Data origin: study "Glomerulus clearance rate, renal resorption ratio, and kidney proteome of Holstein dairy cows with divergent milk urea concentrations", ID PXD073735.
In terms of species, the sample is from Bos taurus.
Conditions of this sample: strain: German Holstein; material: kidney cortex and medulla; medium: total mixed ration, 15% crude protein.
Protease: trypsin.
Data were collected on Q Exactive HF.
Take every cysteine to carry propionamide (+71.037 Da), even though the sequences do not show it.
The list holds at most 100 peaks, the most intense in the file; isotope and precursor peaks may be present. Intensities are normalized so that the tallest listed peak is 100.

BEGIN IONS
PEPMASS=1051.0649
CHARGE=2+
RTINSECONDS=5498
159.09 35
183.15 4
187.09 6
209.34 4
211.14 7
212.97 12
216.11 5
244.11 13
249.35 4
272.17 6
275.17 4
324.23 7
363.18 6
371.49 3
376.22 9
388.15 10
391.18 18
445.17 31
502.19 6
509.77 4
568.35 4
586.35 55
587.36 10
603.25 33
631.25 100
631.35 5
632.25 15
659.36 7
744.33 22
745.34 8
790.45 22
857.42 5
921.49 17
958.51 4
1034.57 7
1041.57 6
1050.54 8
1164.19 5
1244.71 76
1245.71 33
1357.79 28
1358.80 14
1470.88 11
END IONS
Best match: [Gln->pyro-Glu]-QEFGWILPLLMGFPLTAGK
Estimated probability: 0.99
Next best: -
Mods: cyclisation to pyroglutamate on the N-terminus
Calculated mass: 2100.1118 Da
Precursor mass error: +1.6 ppm
Bonds covered: 11 of 18
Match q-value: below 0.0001
From protein: Carboxylic ester hydrolase (BREH1, Q5MYB8)
Location: 352-370
Measured neutral mass: 2100.115 Da
Peaks accounted for: 159.09 immonium W; 183.15 internal LP-CO; 211.14 internal LP; 216.11 internal GW-CO; 244.11 internal GW; 275.17 y(3); 324.23 internal ILP; 376.22 y(4); 388.15 b(3); 391.18 internal FGW; 445.17 b(4); 568.35 y(6)-H2O; 586.35 y(6); 587.36 y(6) iso1; 603.25 a(5); 631.25 b(5); 632.25 b(5) iso1; 659.36 internal PLLMGF; 744.33 b(6); 745.34 b(6) iso1; 790.45 y(8); 857.42 b(7); 921.49 y(9); 1034.57 y(10); 1244.71 y(12); 1245.71 y(12) iso1; 1357.79 y(13); 1358.80 y(13) iso1; 1470.88 y(14)